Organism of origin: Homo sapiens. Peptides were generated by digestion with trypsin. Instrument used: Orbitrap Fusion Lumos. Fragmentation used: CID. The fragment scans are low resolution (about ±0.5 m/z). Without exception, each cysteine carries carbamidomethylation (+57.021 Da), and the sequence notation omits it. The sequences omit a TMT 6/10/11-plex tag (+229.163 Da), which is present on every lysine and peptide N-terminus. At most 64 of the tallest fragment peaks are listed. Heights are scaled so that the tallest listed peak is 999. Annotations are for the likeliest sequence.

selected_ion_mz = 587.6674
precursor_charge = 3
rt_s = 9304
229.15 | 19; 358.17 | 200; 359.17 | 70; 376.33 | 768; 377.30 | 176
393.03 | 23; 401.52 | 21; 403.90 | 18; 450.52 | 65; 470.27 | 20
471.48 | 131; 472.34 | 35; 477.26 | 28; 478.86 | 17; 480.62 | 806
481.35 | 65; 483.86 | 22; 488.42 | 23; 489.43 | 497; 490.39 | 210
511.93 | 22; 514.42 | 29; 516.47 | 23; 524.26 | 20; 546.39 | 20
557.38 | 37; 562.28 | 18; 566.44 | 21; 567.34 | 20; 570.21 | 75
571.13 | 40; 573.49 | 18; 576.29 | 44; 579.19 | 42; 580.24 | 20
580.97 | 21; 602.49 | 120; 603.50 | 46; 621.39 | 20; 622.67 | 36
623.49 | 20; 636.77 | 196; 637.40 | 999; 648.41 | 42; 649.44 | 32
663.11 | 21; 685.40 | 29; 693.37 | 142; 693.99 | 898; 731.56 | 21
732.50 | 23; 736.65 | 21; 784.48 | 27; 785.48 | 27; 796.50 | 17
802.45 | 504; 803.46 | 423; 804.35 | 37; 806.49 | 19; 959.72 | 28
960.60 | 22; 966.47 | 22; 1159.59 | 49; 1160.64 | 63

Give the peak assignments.
y1 +K = 376.33 | y2 +L = 489.43 | y3 +I = 602.49 | y4 +E = 731.56 | y6 +PM = 959.72 | y6^2+ = 480.62 | b6 = 802.45 | b9 +PME = 1159.59 | b10^2+ +I = 636.77 | b11^2+ +L = 693.37 | y1-H2O = 358.17 | b5-H2O = 685.40 | b6-H2O = 784.48 | y6-H2O^2+ or y2-H2O = 471.48 | y1-H2O isotope = 359.17 | y1 isotope = 377.30 | y2 isotope = 490.39 | y3 isotope = 603.50

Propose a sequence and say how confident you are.
VDGDSVPMEILK
How sure: near certain, 99%
Other possibilities: none

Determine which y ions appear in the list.
y1, y2, y3, y4 and y6.